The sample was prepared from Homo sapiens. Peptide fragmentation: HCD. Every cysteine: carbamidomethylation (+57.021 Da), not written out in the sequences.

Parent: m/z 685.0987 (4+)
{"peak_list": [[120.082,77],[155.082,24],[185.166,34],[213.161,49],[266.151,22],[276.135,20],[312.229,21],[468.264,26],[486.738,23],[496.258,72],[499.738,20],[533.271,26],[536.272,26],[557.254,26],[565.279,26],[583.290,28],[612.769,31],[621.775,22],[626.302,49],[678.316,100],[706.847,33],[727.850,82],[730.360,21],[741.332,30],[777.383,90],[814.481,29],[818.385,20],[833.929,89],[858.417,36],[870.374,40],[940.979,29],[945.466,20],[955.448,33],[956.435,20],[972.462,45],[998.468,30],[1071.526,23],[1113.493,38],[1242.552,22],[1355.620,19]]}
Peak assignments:
120.082  immonium F
155.082  b2
185.166  internal-VL-CO
213.161  internal-VL
276.135  internal-FQ
312.229  internal-VLV
468.264  a5
496.258  b5
499.738  y8++
557.254  y9++
565.279  b6-H2O
583.290  b6
612.769  y10-H2O++
621.775  y10++
626.302  y5
678.316  y11++
727.850  y12++
730.360  b7
741.332  y6
777.383  y13++
833.929  y14++
858.417  b8
870.374  y7
972.462  b9
998.468  y8
1071.526  b10
1113.493  y9
1355.620  y11
Assignment: PGPPFSFQNVLVVLEDKEDEHNAR (0.99)
Molecular formula: C122H185N33O39 | Calculated monoisotopic mass: 2736.3507 Da | Precursor mass error: +5.5 ppm | Explained intensity: 79% | Cleavages seen: 16 of 23 | Taxon: Homo sapiens